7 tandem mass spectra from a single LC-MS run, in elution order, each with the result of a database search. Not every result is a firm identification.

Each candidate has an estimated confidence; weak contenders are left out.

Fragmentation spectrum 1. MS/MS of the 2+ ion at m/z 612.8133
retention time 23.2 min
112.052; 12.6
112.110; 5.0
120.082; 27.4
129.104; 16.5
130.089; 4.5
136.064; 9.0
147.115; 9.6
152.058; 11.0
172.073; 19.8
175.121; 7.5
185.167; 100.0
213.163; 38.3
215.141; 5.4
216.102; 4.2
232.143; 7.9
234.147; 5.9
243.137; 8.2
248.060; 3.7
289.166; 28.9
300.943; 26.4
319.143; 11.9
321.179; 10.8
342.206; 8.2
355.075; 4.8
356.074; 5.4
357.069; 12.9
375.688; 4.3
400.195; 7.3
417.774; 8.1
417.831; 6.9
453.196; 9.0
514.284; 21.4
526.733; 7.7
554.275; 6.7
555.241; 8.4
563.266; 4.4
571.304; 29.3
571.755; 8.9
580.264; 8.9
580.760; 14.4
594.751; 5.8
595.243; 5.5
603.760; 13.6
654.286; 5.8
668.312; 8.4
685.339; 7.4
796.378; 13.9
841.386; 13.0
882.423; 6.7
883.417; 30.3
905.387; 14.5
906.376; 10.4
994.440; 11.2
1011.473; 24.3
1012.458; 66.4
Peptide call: unidentified

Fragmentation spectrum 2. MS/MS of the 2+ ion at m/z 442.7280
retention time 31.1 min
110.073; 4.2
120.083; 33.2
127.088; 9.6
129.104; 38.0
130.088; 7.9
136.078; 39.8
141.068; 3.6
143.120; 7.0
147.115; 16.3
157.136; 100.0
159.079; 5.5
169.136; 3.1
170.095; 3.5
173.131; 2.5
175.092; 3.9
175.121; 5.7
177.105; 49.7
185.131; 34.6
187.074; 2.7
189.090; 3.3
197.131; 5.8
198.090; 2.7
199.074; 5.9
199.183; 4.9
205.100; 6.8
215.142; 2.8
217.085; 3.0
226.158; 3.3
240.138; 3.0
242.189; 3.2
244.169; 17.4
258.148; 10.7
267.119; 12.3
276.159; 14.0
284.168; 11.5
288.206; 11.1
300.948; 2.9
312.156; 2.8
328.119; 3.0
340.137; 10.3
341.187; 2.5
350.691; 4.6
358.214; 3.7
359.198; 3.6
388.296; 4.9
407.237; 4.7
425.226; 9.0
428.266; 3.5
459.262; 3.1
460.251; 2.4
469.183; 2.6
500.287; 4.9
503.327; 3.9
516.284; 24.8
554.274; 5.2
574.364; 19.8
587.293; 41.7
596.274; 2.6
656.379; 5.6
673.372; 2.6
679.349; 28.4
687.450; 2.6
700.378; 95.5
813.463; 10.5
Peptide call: GFYGTNPK via the M+1 peak [99%]
PTMs: none; Molecular formula: C41H58N10O12; Explained intensity: 34%; Bonds covered: 6 of 7
Fragment matches: {"147.115": "y(1) +K", "244.169": "y(2) +P", "358.214": "y(3) +N", "459.262": "y(4) +T", "516.284": "y(5) +G", "679.349": "y(6) +Y", "205.100": "b(2) +GF", "129.104": "y(1)-H2O", "130.088": "y(1)-NH3", "226.158": "y(2)-H2O", "341.187": "y(3)-NH3", "177.105": "a(2)", "120.083": "immonium F", "136.078": "immonium Y"}

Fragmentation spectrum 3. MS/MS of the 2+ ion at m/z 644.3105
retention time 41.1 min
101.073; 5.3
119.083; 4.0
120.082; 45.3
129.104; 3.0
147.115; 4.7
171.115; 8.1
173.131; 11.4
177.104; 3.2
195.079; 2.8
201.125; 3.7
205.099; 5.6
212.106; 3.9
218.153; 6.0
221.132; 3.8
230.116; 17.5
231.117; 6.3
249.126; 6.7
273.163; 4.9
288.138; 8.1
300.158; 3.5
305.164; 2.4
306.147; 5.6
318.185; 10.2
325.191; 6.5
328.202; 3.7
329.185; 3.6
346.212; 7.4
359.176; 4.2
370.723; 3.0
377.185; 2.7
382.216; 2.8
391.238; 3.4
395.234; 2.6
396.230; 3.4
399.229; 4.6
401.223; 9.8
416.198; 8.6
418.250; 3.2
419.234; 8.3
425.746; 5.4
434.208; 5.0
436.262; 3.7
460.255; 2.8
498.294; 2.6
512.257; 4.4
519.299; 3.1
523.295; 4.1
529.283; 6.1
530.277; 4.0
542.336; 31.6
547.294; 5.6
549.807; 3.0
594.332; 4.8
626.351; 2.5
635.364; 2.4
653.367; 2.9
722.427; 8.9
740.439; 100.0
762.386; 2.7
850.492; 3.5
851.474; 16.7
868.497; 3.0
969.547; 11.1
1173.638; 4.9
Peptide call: unidentified

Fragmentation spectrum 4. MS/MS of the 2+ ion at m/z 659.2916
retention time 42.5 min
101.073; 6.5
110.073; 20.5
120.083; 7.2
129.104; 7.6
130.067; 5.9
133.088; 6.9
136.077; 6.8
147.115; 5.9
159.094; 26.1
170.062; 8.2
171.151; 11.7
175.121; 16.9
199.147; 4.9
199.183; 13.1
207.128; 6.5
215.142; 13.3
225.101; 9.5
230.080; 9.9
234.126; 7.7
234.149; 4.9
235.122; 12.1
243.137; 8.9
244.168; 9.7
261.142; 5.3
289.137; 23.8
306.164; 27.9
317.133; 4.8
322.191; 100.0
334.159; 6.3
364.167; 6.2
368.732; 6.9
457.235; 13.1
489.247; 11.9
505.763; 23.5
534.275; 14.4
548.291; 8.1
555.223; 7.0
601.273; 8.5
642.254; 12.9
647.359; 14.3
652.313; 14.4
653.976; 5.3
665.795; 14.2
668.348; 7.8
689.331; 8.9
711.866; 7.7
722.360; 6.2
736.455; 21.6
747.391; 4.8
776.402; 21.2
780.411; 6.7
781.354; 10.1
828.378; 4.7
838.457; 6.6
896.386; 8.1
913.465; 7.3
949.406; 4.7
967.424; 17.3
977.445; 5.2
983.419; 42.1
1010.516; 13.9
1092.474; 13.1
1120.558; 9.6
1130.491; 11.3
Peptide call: WFSDEYANER via the M+1 peak [99%]
PTMs: none; Molecular formula: C59H77N15O20; Explained intensity: 24%; Bonds covered: 7 of 9; Protein: Glycerophosphoryl diester phosphodiesterase (KIJ07_06415, A0ABS7V4Z2)
Fragment matches: {"175.121": "y(1) +R", "489.247": "y(4) +ANE", "652.313": "y(5) +Y", "781.354": "y(6) +E", "896.386": "y(7) +D", "983.419": "y(8) +S", "1130.491": "y(9) +F", "334.159": "b(2) +WF", "306.164": "a(2)", "120.083": "immonium F", "136.077": "immonium Y", "159.094": "immonium W"}

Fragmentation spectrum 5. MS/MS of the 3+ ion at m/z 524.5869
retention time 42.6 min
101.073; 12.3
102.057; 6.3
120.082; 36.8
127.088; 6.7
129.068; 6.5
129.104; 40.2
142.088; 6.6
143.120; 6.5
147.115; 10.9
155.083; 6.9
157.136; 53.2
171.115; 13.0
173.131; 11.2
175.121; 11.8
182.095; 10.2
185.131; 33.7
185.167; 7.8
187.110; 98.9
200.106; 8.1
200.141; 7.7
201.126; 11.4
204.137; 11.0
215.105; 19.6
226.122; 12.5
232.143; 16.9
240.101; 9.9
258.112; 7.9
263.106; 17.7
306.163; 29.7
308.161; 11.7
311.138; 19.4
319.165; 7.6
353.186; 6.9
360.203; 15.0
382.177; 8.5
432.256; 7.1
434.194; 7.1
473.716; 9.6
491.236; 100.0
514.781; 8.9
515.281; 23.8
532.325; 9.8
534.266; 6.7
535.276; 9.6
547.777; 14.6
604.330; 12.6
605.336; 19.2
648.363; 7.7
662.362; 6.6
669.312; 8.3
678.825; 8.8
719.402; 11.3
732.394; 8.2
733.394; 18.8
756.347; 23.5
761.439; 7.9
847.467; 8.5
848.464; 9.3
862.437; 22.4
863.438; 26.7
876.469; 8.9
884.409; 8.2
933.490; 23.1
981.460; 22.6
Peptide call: DVFDLPQSGHENGR via the M+1 peak [99%]
PTMs: none; Molecular formula: C66H99N21O24; Explained intensity: 37%; Bonds covered: 8 of 13; Protein: Lactoylglutathione lyase (KIJ07_01195, A0ABS7V106)
Fragment matches: {"175.121": "y(1) +R", "232.143": "y(2) +G", "669.312": "y(6)", "756.347": "y(7) +S", "884.409": "y(8) +Q", "981.460": "y(9) +P", "491.236": "y(9)++", "547.777": "y(10)++ +L", "678.825": "y(12)++ +FD", "215.105": "b(2) +DV", "434.194": "y(8)-NH3++", "187.110": "a(2)", "101.073": "immonium Q", "102.057": "immonium E", "120.082": "immonium F"}

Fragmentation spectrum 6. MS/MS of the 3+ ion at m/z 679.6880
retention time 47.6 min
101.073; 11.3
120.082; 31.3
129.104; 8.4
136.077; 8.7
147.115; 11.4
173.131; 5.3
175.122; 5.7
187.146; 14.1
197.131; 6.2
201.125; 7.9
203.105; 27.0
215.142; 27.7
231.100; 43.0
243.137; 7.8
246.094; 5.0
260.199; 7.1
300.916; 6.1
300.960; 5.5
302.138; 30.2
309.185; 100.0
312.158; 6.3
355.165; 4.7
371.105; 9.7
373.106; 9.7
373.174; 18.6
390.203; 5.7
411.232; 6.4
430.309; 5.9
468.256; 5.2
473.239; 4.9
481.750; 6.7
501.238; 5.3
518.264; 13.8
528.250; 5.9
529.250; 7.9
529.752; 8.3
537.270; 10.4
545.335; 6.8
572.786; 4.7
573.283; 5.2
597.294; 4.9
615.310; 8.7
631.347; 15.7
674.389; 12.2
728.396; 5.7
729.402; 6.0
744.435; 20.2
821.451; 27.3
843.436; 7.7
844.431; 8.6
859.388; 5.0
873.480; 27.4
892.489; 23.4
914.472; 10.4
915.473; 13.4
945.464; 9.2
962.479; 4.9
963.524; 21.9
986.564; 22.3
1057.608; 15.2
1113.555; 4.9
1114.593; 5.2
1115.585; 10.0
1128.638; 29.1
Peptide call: LTEDKAESAQAAFEDAVIK via the M+1 peak [99%]
PTMs: none; Molecular formula: C88H142N22O33; Explained intensity: 32%; Bonds covered: 9 of 18; Protein: Trigger factor (tig, A0AB35FYB7)
Fragment matches: {"147.115": "y(1) +K", "260.199": "y(2) +I", "430.309": "y(4) +AV", "545.335": "y(5) +D", "821.451": "y(7) +FE", "411.232": "y(7)++", "892.489": "y(8) +A", "963.524": "y(9) +A", "215.142": "b(2) +LT", "945.464": "b(9)", "473.239": "b(9)++", "537.270": "b(10)++ +Q", "572.786": "b(11)++ +A", "129.104": "y(1)-H2O", "197.131": "b(2)-H2O", "187.146": "a(2)", "355.165": "int EDK-H2O", "373.174": "int EDK", "101.073": "immonium Q", "120.082": "immonium F", "573.283": "b(11)++ isotope"}

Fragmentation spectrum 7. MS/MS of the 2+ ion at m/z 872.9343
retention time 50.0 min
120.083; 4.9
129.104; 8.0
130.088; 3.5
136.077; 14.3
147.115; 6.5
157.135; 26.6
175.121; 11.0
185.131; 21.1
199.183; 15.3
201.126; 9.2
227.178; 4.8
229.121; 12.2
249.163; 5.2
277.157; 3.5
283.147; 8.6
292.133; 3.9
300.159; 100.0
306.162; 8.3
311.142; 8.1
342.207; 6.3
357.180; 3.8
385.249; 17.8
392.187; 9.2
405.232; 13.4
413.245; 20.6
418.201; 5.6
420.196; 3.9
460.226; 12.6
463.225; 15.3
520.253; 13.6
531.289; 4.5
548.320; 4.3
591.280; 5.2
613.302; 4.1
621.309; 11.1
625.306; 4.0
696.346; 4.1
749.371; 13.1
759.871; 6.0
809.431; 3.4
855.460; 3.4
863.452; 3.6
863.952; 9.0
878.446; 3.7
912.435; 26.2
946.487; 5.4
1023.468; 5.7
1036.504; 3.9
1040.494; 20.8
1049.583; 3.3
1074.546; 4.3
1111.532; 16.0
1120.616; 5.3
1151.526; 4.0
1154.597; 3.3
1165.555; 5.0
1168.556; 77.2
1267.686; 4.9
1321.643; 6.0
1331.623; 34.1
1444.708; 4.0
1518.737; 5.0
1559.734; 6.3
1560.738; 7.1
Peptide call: AIDLYGAQYQTDVMR via the M+1 peak [99%]
PTMs: none; Molecular formula: C76H118N20O25S; Explained intensity: 71%; Bonds covered: 12 of 14; Protein: Insulinase family protein (KII88_03205, A0AB35FYN2)
Fragment matches: {"175.121": "y(1) +R", "306.162": "y(2) +M", "405.232": "y(3) +V", "621.309": "y(5) +TD", "749.371": "y(6) +Q", "912.435": "y(7) +Y", "1040.494": "y(8) +Q", "1111.532": "y(9) +A", "1168.556": "y(10) +G", "1331.623": "y(11) +Y", "1444.708": "y(12) +L", "1559.734": "y(13) +D", "185.131": "b(2) +AI", "300.159": "b(3) +D", "413.245": "b(4) +L", "1023.468": "y(8)-NH3", "1151.526": "y(10)-NH3", "157.135": "a(2)", "385.249": "a(4)", "201.126": "int ID-CO", "229.121": "int ID", "249.163": "int LY-CO", "277.157": "int LY", "292.133": "int QY", "342.207": "int IDL", "392.187": "int DLY", "420.196": "int QYQ", "136.077": "immonium Y", "1560.738": "y(13) isotope"}

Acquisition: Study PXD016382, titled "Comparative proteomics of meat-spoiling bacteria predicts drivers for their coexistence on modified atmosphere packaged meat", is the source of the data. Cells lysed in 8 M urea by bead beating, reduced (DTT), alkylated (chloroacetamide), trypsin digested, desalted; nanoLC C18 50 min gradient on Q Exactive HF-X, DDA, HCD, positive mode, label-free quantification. The sample: material: bacterial cells; medium: meat simulation medium; time: exponential growth phase. The protease used was trypsin. Acquired on Q Exactive HF-X with HCD.